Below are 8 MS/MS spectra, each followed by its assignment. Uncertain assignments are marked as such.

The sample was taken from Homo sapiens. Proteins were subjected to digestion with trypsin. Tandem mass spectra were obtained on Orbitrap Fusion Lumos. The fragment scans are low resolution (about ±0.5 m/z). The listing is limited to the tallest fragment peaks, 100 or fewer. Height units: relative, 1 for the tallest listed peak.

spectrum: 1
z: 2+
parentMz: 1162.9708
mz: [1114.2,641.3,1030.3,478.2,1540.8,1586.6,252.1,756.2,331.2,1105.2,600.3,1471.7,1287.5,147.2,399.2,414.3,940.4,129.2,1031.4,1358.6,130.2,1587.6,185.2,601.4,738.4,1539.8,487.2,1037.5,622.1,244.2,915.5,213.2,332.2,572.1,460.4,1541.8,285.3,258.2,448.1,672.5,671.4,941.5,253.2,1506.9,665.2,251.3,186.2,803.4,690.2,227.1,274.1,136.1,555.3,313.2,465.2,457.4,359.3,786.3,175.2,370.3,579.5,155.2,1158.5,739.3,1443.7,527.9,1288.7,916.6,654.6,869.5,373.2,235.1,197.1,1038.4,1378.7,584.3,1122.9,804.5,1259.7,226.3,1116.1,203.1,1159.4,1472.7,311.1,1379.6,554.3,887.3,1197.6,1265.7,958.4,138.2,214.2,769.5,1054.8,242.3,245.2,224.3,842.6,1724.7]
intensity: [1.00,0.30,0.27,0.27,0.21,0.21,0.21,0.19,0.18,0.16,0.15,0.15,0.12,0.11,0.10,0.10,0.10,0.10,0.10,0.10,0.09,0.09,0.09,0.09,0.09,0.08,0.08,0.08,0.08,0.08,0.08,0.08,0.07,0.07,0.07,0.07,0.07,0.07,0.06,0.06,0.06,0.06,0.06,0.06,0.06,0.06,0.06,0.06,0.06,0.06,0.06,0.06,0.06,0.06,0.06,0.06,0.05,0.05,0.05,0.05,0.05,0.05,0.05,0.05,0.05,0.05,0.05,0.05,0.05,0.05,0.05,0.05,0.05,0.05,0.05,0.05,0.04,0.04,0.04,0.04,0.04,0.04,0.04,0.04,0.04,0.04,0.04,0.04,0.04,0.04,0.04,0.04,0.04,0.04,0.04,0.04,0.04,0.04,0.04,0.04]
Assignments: 129.2 is y1-H2O; 136.1 is immonium Y; 147.2 is y1; 197.1 is b2-NH3; 214.2 is b2; 244.2 is y2-H2O; 285.3 is b3; 331.2 is y3-H3PO4; 414.3 is b4; 478.2 is y4-H3PO4; 584.3 is y9++; 600.3 is b6; 641.3 is y5-H3PO4; 756.2 is y6-H3PO4; 786.3 is b7; 869.5 is y7-H3PO4; 915.5 is b8; 916.6 is b8 M+1; 940.4 is y8-H3PO4; 941.5 is y8-H3PO4 M+1; 1030.3 is b9; 1031.4 is b9 M+1; 1038.4 is y8; 1114.2 is precursor-H3PO4++; 1158.5 is b10; 1159.4 is b10 M+1; 1197.6 is y10-H3PO4; 1287.5 is b11; 1288.7 is b11 M+1; 1358.6 is b12; 1443.7 is a13; 1471.7 is b13; 1472.7 is b13 M+1; 1539.8 is y12; 1586.6 is b14; 1587.6 is b14 M+1
First choice: GRAEGEWEDQEALDYFS[Phospho]DK (95%)
PTMs: phosphorylation on S17 | Formula: C97H138N25O40P | Species: Homo sapiens | Observed mass: 2323.927 Da | Order not fixed by the main ion series: G1-R2, G5-E6, Y15-D18

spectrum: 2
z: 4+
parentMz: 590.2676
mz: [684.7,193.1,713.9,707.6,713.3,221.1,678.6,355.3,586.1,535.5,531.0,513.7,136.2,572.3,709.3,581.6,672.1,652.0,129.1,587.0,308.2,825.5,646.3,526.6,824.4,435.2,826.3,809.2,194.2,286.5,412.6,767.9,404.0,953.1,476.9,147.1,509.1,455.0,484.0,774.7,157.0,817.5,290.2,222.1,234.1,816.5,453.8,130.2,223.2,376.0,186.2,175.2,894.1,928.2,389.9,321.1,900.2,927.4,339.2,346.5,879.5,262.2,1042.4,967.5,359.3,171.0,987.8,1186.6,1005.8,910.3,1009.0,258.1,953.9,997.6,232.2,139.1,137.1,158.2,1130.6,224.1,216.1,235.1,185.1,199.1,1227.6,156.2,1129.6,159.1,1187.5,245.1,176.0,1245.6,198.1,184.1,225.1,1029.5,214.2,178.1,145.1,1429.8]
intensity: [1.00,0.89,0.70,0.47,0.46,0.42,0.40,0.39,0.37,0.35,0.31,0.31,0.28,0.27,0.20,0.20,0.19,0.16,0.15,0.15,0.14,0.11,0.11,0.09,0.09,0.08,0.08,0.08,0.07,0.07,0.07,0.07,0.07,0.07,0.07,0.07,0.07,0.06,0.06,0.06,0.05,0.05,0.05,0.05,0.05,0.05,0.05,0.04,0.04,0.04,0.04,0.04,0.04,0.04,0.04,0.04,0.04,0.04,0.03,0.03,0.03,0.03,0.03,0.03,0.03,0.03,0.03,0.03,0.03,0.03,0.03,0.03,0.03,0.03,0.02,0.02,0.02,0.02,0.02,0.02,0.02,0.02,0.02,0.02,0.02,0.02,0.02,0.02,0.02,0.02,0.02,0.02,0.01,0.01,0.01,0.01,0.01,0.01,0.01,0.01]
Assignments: 129.1 is y1-H2O; 136.2 is immonium Y; 147.1 is y1; 193.1 is a2; 221.1 is b2; 234.1 is y2; 290.2 is b3-H2O; 308.2 is b3; 321.1 is y3; 355.3 is y6++; 435.2 is y4; 572.3 is y5; 586.1 is precursor-H2O++++; 646.3 is y16-H2O+++ or y16-NH3+++; 684.7 is y17+++; 709.3 is y6; 713.3 is y18+++; 824.4 is y7; 825.5 is b14++; 894.1 is b15++; 1186.6 is b10; 1187.5 is b10 M+1
First choice: GYSPTHREEEYGKN[Deamidated]HHNSSK (98%)
PTMs: deamidation on N14 | Formula: C99H144N32O36 | Species: Homo sapiens | Observed mass: 2357.041 Da | Order not fixed by the main ion series: G1-Y2, P4-E10, Y11-K13

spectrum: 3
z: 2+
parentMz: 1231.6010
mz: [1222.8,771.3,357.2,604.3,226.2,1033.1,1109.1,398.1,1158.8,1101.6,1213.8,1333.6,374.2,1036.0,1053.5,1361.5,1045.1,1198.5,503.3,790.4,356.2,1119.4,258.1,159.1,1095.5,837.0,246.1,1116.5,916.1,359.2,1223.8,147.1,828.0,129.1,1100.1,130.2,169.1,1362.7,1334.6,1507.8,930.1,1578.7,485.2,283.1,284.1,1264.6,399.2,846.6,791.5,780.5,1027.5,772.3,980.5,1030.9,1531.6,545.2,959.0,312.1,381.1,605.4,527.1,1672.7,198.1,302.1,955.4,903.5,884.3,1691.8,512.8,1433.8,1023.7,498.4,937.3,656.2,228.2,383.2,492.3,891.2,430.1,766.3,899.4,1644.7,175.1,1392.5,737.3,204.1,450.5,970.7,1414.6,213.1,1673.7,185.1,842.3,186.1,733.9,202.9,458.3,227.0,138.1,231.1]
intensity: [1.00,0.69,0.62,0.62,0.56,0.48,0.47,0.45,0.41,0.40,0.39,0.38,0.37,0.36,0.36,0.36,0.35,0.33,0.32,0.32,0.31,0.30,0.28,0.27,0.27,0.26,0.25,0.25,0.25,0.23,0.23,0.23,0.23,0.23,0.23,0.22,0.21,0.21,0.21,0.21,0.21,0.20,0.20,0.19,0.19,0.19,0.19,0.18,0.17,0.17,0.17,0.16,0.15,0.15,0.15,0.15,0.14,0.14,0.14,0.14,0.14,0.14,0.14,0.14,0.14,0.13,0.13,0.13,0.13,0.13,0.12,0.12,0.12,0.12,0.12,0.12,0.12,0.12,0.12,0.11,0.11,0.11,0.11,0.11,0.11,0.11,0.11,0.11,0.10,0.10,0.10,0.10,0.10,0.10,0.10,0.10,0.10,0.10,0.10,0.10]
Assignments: 129.1 is y1-H2O; 147.1 is y1; 159.1 is immonium W; 198.1 is a2; 226.2 is b2; 228.2 is y2-H2O; 246.1 is y2; 283.1 is b3; 356.2 is y3-H2O; 357.2 is y3-NH3; 374.2 is y3; 381.1 is b4-NH3; 398.1 is b4; 485.2 is y4-H2O; 503.3 is y4; 527.1 is b5; 604.3 is y5; 605.4 is y5 M+1; 656.2 is b6; 771.3 is b7; 772.3 is b7 M+1; 780.5 is b14++; 790.4 is y6; 791.5 is y6 M+1; 846.6 is y14++; 884.3 is b8; 903.5 is y7; 930.1 is b16++; 937.3 is b9-H2O; 955.4 is b9; 1033.1 is y17++; 1045.1 is b18++; 1101.6 is y9; 1109.1 is b19++; 1158.8 is b20++; 1198.5 is b11; 1222.8 is precursor-H2O++; 1264.6 is y10; 1361.5 is b12; 1362.7 is b12 M+1; 1507.8 is y12; 1531.6 is a14; 1578.7 is y13; 1672.7 is b15; 1673.7 is b15 M+1; 1691.8 is y14
First choice: PQGDEEDIASRYPTLWTEQVK (99%)
PTMs: none | Formula: C108H164N28O38 | Species: Homo sapiens | Observed mass: 2461.187 Da | Order not fixed by the main ion series: P1-Q2, S10-R11, P13-T14

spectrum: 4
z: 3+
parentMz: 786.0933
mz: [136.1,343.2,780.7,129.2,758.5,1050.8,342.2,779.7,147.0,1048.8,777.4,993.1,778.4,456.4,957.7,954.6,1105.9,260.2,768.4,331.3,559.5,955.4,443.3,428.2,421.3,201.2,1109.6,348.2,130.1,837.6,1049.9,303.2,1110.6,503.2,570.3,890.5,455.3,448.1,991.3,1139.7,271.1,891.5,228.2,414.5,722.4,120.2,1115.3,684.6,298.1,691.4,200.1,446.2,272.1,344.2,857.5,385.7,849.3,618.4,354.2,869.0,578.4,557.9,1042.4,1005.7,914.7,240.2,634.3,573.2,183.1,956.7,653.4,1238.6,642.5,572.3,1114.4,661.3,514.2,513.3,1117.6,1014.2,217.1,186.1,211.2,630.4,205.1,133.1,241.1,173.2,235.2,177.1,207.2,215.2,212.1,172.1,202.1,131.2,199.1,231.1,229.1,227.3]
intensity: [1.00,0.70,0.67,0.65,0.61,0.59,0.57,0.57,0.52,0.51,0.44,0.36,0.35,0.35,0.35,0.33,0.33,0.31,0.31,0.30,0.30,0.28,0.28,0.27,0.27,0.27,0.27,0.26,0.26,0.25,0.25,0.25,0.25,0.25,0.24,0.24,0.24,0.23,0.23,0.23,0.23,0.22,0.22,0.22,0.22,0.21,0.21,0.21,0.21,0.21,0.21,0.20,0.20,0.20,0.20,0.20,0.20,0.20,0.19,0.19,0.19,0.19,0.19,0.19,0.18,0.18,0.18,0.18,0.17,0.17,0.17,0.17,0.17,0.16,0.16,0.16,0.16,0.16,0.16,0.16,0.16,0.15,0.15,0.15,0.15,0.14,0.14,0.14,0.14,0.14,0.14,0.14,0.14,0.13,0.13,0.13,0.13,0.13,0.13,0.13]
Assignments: 129.2 is b2++ or y1-H2O; 147.0 is y1; 240.2 is b2-NH3; 260.2 is y2; 331.3 is y3; 343.2 is a3; 385.7 is b7++; 421.3 is b8++; 573.2 is y5; 630.4 is y6; 642.5 is b6; 722.4 is y13++; 779.7 is precursor-H2O+++; 857.5 is y16++; 956.7 is b18++; 957.7 is y18++; 993.1 is y19++; 1048.8 is b20++; 1114.4 is y21++ or y10
First choice: KQNASLQAAITDAEQRGELALK with an M+1 precursor (99%)
PTMs: none | Formula: C99H171N31O35 | Species: Homo sapiens | Observed mass: 2355.258 Da (M+1 peak) | Order not fixed by the main ion series: K1-N3, S5-L6, I10-R16

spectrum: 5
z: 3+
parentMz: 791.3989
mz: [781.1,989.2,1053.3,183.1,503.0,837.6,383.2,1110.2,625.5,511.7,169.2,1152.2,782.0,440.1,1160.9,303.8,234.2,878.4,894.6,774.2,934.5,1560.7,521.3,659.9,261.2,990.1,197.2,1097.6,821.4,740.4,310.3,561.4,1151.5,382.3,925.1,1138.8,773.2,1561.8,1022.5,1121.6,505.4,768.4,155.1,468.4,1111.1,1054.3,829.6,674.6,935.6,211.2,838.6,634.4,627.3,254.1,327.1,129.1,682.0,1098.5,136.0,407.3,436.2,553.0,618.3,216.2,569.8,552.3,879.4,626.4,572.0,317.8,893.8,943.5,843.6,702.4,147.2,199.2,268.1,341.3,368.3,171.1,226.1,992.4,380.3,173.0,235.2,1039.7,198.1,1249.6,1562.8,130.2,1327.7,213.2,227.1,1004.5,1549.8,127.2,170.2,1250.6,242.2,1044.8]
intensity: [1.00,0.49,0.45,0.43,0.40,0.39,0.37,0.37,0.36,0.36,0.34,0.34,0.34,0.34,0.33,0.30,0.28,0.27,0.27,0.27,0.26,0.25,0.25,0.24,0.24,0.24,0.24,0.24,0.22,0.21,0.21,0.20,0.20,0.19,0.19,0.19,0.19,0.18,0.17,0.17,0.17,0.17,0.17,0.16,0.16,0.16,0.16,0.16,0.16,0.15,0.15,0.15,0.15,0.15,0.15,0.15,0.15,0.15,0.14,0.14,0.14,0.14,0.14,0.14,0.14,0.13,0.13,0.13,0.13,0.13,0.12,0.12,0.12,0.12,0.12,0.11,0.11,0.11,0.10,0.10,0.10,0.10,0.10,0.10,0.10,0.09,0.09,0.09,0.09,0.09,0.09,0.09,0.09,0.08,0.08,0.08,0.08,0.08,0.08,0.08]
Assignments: 129.1 is y1-H2O; 147.2 is y1; 511.7 is y8++; 561.4 is y9++; 829.6 is b15-H2O++; 925.1 is y16++; 989.2 is y17++; 992.4 is b8; 1004.5 is y8-H2O; 1022.5 is y8; 1044.8 is y18-H2O++; 1053.3 is y18++; 1121.6 is y9
First choice: Q[Deamidated]HQELILEATSVPDIC[Carbamidomethyl]DKFK (20%); else QHQ[Deamidated]ELILEATSVPDIC[Carbamidomethyl]DKFK (10%); else something unlisted (70%)
Observed mass: 2371.175 Da

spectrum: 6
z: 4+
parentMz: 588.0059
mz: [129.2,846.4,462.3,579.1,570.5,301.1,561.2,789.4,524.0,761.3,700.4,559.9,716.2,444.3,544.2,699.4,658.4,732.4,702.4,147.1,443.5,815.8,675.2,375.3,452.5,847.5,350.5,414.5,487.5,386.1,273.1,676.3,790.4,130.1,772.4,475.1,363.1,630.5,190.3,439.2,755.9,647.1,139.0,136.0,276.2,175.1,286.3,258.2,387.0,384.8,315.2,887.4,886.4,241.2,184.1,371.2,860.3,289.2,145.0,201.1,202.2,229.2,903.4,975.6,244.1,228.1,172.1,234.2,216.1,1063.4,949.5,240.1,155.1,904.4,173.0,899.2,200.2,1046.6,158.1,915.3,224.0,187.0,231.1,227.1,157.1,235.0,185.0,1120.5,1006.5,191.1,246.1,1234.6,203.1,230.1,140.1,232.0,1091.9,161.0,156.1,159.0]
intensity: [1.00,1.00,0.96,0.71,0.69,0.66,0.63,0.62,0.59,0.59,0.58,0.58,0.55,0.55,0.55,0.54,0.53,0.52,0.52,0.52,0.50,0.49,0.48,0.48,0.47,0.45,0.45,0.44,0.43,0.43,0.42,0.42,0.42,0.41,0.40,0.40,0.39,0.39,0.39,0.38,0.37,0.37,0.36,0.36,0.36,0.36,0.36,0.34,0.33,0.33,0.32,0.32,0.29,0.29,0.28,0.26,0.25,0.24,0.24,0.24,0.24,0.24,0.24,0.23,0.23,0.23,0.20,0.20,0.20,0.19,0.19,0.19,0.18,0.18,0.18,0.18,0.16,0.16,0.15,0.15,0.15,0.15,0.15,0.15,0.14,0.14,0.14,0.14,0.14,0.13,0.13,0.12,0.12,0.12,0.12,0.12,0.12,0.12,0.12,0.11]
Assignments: 157.1 is y1-H2O; 175.1 is y1; 201.1 is b2; 246.1 is y5++; 276.2 is y2; 702.4 is b7; 886.4 is b9-H2O
First choice: EATDITADSSSEFSEETGASGTR with an M+1 precursor (10%); else QEEENPAEETGEEKQDTQEK with an M+1 precursor (10%); else SNSIMDSFC[Carbamidomethyl]VQQAEDC[Carbamidomethyl]LSEK with an M+1 precursor (10%); else something unlisted (70%)
The evidence is split between these peptides.
Observed mass: 2347.994 Da (M+1 peak)

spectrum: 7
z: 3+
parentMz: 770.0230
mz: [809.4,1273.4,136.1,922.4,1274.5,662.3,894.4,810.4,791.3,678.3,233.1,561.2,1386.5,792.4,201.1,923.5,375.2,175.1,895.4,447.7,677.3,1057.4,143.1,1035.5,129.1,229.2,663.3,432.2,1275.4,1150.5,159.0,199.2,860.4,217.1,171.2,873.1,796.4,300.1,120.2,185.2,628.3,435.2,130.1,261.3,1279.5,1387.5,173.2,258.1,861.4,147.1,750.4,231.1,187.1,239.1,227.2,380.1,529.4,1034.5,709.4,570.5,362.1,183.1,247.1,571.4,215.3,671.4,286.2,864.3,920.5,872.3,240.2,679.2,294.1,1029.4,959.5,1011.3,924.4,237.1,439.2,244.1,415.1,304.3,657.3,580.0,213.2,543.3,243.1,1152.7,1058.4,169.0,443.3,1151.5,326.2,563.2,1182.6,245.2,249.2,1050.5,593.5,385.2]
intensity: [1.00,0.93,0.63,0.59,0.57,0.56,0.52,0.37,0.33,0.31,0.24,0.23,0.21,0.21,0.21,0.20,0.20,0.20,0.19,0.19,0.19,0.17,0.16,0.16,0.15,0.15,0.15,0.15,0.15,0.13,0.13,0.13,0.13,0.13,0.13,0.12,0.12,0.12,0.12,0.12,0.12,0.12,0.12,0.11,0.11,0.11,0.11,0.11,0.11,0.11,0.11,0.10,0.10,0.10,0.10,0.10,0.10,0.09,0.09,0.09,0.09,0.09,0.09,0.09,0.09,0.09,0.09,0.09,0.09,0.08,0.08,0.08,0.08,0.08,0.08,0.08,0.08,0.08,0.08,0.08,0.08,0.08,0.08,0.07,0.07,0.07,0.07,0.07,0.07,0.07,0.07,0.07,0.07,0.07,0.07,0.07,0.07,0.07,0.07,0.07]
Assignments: 129.1 is a1; 136.1 is immonium Y; 175.1 is y1; 304.3 is y2; 415.1 is y3-NH3; 432.2 is y3; 435.2 is b3; 447.7 is b7++; 529.4 is b8++; 543.3 is y4-H2O; 561.2 is y4; 563.2 is b4; 580.0 is b9++; 628.3 is b10-H2O++; 662.3 is y5; 663.3 is y5 M+1; 678.3 is b5; 679.2 is b5 M+1; 750.4 is b12++ or y12-H2O++; 791.3 is b6; 792.4 is b6 M+1; 809.4 is y6; 810.4 is y6 M+1; 894.4 is b7; 895.4 is b7 M+1; 922.4 is y7; 923.5 is y7 M+1; 1029.4 is a8; 1035.5 is y8; 1057.4 is b8; 1150.5 is y9; 1151.5 is y9 M+1; 1273.4 is b10; 1274.5 is b10 M+1
First choice: RYDQDLCYTDILFTEQER (99%)
PTMs: none | Formula: C100H150N26O35S | Species: Homo sapiens | Observed mass: 2307.047 Da | Order not fixed by the main ion series: R1-D3

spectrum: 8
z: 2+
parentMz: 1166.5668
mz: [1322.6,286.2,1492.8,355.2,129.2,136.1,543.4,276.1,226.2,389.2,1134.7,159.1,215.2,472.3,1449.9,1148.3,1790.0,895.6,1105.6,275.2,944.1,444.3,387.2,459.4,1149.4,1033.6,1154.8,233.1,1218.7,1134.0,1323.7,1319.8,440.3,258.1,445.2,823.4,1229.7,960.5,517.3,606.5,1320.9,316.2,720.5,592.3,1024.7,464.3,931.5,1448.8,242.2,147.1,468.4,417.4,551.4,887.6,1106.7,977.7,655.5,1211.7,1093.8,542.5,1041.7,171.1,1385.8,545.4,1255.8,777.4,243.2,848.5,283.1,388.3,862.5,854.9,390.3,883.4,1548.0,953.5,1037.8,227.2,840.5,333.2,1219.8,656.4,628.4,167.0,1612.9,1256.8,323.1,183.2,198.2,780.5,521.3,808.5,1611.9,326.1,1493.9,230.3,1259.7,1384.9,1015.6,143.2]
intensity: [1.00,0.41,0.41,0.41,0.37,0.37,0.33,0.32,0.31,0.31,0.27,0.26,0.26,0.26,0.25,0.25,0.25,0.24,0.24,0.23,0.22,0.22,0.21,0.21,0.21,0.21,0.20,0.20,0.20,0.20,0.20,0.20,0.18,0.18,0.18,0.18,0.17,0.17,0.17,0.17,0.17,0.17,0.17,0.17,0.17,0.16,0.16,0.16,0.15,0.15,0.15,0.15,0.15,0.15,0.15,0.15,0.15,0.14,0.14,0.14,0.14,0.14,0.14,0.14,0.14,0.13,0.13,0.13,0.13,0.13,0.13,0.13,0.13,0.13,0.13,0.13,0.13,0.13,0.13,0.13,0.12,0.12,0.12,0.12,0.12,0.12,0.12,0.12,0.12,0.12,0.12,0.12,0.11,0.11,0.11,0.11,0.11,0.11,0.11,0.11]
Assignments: 159.1 is immonium W; 215.2 is b2; 258.1 is a3; 286.2 is b3; 444.3 is a4; 472.3 is b4; 543.4 is b5; 823.4 is y8; 840.5 is b8; 895.6 is y18++; 1322.6 is y13; 1323.7 is y13 M+1; 1492.8 is y15; 1493.9 is y15 M+1; 1790.0 is y18
First choice: DVAWAPSIGLPTSTIASCSQDGR (45%); else something unlisted (55%)
Observed mass: 2331.119 Da